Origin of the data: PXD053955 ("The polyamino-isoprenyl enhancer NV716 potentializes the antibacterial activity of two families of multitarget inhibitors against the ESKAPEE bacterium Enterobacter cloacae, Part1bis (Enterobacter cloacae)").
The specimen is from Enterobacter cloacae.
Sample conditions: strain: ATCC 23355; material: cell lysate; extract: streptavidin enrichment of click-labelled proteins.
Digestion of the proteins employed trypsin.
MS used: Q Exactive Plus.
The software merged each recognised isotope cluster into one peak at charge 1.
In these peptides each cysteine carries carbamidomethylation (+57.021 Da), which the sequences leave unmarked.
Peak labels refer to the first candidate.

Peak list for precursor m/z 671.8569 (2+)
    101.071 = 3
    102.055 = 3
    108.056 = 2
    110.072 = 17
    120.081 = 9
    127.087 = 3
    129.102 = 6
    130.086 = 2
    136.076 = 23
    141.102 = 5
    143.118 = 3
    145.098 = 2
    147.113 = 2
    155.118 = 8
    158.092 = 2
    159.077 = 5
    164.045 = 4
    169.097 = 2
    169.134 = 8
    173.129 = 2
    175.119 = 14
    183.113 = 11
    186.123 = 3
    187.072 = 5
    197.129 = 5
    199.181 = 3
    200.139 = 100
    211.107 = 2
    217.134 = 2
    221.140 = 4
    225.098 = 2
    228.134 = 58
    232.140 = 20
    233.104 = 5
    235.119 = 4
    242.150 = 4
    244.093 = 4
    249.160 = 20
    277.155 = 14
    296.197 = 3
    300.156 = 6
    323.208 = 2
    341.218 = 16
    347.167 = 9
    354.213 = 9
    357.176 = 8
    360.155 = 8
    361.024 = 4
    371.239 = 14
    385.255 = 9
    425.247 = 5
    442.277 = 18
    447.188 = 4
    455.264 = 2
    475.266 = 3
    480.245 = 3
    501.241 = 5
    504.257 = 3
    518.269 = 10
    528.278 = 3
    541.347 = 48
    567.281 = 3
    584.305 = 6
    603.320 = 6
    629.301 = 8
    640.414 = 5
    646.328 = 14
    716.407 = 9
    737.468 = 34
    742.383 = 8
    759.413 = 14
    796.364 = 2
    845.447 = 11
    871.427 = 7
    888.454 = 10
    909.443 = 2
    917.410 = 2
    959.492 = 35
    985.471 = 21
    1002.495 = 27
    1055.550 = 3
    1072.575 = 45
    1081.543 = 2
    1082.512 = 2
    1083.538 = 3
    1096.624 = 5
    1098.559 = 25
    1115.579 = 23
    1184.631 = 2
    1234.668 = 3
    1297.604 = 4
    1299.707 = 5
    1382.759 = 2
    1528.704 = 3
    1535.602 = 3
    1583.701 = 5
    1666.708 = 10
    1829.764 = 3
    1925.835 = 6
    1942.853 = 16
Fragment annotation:
* 175.119 = y_1
* 232.140 = y_2
* 347.167 = y_3
* 518.269 = y_4
* 646.328 = y_5
* 759.413 = y_6
* 888.454 = y_7
* 1002.495 = y_8
* 1115.579 = y_9
* 228.134 = b_2
* 341.218 = b_3
* 455.264 = b_4
* 584.305 = b_5
* 158.092 = y_1-NH3
* 501.241 = y_4-NH3
* 629.301 = y_5-NH3
* 742.383 = y_6-NH3
* 871.427 = y_7-NH3
* 985.471 = y_8-NH3
* 1098.559 = y_9-NH3
* 211.107 = b_2-NH3
* 323.208 = b_3-H2O
* 567.281 = b_5-NH3
* 200.139 = a_2
* 242.150 = internal-LQ
* 244.093 = internal-NE
* 357.176 = internal-LNE
* 528.278 = internal-LQK(+43.01)D
* 101.071 = Q immonium
* 102.055 = E immonium
Plausible peptides: {"NILNELQK(+43.01)DGR": "strong, 90%"}
PTMs: carbamylation on K8
Calculated mass: 1341.7001 Da
Error: -0.6 ppm
Neutral mass: 1341.699 Da
Order taken from the database: N1-I2